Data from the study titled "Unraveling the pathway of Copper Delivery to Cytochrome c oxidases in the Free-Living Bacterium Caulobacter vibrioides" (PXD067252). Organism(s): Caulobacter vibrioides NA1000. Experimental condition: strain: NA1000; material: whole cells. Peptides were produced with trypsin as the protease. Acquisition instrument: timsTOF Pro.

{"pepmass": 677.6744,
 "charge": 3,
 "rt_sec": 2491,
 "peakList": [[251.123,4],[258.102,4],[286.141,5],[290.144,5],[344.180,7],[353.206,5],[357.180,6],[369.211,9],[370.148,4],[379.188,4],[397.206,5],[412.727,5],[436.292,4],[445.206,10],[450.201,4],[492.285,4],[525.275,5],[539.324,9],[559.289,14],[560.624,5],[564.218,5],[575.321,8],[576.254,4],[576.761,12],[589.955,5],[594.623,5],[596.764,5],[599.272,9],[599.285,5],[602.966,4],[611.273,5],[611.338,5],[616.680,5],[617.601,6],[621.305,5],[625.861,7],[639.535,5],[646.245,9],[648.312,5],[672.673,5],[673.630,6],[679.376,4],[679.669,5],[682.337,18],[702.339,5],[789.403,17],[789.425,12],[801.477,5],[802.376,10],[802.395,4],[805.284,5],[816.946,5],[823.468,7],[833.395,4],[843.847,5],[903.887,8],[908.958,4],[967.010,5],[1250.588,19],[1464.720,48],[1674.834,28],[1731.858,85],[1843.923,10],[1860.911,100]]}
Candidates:
1. AVEGPLTLVFDSN(+0.98)GDRPSR, very high, 98%
Precursor error: -2.7 ppm | Matched intensity: 57% | Bond coverage: 11 of 18 | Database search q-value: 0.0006 | Organism: Caulobacter vibrioides | Residues whose order the peaks leave open: A1-V2, F10-D11, G14-R19
Assigned peaks: 286.141 [internal VEG], 344.180 [y6(2+)], 357.180 [b4], 369.211 [internal GPLT], 397.206 [internal EGPL], 445.206 [y8(2+)], 576.254 [y10(2+)], 682.337 [y12(2+)], 789.403 [y14(2+)], 802.376 [y7], 1250.588 [y11], 1464.720 [y13], 1674.834 [y15], 1731.858 [y16], 1860.911 [y17]